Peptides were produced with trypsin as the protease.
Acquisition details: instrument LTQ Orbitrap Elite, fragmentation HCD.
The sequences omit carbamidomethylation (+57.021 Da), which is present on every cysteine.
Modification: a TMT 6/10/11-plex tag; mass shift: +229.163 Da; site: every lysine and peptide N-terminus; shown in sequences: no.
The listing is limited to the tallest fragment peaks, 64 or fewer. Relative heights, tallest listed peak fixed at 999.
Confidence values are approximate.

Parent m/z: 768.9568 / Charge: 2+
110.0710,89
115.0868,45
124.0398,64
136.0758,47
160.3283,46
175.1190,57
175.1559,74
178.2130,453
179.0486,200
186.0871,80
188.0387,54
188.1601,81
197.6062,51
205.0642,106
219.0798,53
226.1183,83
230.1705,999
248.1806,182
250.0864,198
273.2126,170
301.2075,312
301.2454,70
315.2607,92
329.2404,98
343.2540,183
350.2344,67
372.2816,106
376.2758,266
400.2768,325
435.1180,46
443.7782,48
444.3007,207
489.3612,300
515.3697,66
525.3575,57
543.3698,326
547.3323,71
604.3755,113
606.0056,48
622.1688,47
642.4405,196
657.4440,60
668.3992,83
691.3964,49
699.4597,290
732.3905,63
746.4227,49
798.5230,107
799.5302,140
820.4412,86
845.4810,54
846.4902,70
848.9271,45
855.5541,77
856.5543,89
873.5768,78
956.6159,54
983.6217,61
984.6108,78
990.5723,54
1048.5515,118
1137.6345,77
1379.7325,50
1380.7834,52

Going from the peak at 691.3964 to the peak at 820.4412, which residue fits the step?
Here the gap is 129.0448, a match for glutamate (E) with its residue mass of 129.0426.

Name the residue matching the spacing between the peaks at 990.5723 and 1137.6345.
It works out to 147.0622, which fits phenylalanine (F) (residue mass 147.0684).

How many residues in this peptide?
It contains 10 residues.

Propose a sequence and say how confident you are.
AVFGSEIDLK (confidence 99%)

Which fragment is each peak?
230.1705 intact tag, 273.2126 a1, 301.2075 b1, 372.2816 a2, 376.2758 y1, 400.2768 b2, 489.3612 y2, 691.3964 b5, 699.4597 y4-H2O, 820.4412 b6, 990.5723 y7, 1048.5515 b8, 1137.6345 y8